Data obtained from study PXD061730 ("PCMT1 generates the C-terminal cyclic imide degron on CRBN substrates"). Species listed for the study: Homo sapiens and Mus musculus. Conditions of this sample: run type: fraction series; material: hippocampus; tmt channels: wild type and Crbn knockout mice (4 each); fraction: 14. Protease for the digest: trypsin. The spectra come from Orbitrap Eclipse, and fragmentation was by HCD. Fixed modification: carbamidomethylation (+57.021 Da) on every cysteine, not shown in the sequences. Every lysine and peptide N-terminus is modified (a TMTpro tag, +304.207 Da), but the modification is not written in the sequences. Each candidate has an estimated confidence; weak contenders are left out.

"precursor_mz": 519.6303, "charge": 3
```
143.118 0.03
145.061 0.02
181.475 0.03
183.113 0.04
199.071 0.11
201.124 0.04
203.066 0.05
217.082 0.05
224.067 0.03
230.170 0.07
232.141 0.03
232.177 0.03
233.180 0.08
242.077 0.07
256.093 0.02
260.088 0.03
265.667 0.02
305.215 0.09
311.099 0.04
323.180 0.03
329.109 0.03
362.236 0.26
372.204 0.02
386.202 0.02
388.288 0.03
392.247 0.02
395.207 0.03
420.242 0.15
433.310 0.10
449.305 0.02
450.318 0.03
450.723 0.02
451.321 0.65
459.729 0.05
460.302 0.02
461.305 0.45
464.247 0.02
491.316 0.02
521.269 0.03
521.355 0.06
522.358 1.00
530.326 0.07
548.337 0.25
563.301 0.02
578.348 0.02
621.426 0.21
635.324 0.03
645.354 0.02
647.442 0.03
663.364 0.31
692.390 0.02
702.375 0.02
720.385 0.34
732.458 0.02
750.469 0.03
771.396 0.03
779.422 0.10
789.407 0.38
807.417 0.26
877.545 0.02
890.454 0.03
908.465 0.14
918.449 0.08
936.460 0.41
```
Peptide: GVSDGSEVAK [0.99]
Mods: only the fixed ones | Formula: C54[13C]14H115N13[15N]4O23 | Calculated monoisotopic mass: 1555.8703 Da | Explained intensity: 82% | Cleavages seen: 9 of 9 | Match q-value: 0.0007 | From protein: Adenosine 5'-monophosphoramidase HINT2 (Hint2, Q9D0S9) | Location: 33-42 | Measured neutral mass: 1555.869 Da | Termini: one end was not made by the enzyme | Stretches of unproven order: none
Labelled peaks: 522.358: y2, 451.321: y1, 461.305: b2, 936.460: b7, 789.407: b6-H2O, 720.385: b5, 663.364: b4, 362.236: b1, 807.417: b6, 548.337: b3, 621.426: y3, 908.465: a7, 199.071: internal SE-H2O, 433.310: a2, 779.422: a6, 305.215: intact tag, 918.449: b7-H2O, 530.326: b3-H2O, 242.077: internal SDG-H2O, 217.082: internal SE, 203.066: internal SD, 260.088: internal SDG, 750.469: y4, 645.354: b4-H2O, 702.375: b5-H2O, 145.061: internal GS, 692.390: a5, 732.458: y4-H2O